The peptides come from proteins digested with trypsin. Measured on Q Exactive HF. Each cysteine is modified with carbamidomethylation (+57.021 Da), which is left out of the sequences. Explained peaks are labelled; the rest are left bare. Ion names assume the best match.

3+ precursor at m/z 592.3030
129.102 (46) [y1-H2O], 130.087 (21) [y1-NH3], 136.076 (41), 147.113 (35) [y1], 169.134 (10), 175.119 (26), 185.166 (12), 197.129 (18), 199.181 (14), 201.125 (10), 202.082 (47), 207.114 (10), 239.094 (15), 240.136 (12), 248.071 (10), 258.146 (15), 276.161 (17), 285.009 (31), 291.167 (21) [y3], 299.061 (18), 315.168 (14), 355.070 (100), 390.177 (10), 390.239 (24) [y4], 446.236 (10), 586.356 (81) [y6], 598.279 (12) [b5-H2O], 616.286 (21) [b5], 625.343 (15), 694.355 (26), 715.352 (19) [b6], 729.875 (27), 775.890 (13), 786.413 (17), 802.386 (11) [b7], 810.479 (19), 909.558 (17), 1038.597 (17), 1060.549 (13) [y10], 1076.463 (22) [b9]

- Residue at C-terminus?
  It is lysine (K).

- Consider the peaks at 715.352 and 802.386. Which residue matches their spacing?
  The distance between the peaks is 87.034, which fits the residue mass of serine (S), 87.032.

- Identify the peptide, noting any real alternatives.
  {"RTPCTVSCNIPVVSGK": "99%"}

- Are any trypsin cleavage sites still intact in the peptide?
  The sequence shows 1: after R1.

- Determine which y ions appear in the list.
  y1, y3, y4, y6 and y10.

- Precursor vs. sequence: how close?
  m/z calculated: 592.3028. Resulting error: +0.3 ppm.